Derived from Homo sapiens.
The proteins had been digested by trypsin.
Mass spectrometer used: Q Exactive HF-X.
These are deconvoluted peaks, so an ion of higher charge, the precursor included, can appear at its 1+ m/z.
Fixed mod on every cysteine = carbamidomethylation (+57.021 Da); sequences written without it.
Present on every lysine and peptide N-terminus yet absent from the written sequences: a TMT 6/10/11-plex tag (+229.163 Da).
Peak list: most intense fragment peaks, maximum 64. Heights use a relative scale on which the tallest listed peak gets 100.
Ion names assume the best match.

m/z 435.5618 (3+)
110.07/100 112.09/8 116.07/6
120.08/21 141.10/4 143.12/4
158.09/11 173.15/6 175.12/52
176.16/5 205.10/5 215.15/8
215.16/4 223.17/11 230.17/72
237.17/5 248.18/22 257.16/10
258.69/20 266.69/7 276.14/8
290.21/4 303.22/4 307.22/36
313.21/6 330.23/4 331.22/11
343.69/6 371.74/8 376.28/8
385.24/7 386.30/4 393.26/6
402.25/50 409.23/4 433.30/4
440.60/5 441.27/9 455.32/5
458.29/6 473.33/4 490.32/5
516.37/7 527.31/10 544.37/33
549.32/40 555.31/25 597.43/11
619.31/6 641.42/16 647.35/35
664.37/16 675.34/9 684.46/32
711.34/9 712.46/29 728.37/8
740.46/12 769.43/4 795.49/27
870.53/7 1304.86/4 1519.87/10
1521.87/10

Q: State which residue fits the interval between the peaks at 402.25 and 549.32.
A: A gap of 147.07 fits phenylalanine (F), residue mass 147.07.

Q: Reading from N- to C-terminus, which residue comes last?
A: Arginine (R).

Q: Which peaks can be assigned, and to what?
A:
* 175.12 = y1 +R
* 402.25 = y4 +GAV
* 549.32 = y5 +F
* 343.69 = y6(2+) +H
* 619.31 = b3 +M[Oxidation]QN
* 158.09 = y1-NH3
* 257.16 = y2-NH3
* 441.27 = b2-CH4SO
* 555.31 = b3-CH4SO
* 276.14 = int(FGA)
* 110.07 = Imm-H
* 112.09 = Imm-R-NH3
* 120.08 = Imm-F
* 230.17 = intact tag

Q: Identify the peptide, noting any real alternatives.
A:
1. M[Oxidation]QNHFGAVR (strong)